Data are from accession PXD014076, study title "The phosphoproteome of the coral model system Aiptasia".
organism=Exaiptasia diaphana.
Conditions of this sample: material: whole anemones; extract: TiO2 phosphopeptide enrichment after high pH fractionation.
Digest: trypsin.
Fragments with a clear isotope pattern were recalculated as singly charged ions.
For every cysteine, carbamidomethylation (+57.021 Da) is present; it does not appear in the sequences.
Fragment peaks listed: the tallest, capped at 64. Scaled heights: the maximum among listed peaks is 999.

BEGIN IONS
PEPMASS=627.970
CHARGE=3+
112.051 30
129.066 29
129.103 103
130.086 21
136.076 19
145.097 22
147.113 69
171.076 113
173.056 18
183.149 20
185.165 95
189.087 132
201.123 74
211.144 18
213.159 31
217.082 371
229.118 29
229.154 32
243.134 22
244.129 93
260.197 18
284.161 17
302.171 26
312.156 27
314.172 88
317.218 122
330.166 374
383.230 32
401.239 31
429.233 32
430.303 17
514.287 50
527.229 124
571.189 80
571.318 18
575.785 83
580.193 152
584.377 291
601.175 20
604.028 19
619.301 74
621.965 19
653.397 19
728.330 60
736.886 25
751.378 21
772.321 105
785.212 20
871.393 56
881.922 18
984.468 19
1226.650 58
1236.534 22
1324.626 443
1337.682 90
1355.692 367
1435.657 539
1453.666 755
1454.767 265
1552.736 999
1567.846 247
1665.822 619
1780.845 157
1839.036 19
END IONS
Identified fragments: 147.11 y1+, 260.20 y2+, 317.22 y3+, 430.30 y4+, 584.38 y6+, 751.38 y7+, 575.79 y11++, 619.30 y12++, 1324.63 y13+, 1453.67 y14+, 1552.74 y15+, 1665.82 y16+, 1780.85 y17+, 217.08 b2+, 330.17 b3+, 429.23 b4+, 129.10 y1-H2O+, 130.09 y1-NH3+, 653.40 y7-H3PO4+, 1226.65 y13-H3PO4+, 1355.69 y14-H3PO4+, 1435.66 y14-H2O+, 1454.77 y15-H3PO4+, 1567.85 y16-H3PO4+, 881.92 y17-H2O++, 312.16 b3-H2O+, 189.09 a2+, 302.17 a3+, 401.24 a4+, 621.97 precursor-H2O+++, 129.07 internal GA, 185.17 internal LV-CO, 201.12 internal DL-CO, 213.16 internal LV, 229.12 internal DL
Best match: TDLVESSGARDS(+79.97)PGLGLK
Assignment confidence: high
Mods: phosphorylation on S12
Elemental formula: C75H129N22O32P
Monoisotopic mass: 1880.8881 Da
Backbone bonds with an ion: 13 of 17
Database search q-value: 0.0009
Organism: Exaiptasia diaphana
Neutral mass: 1880.888 Da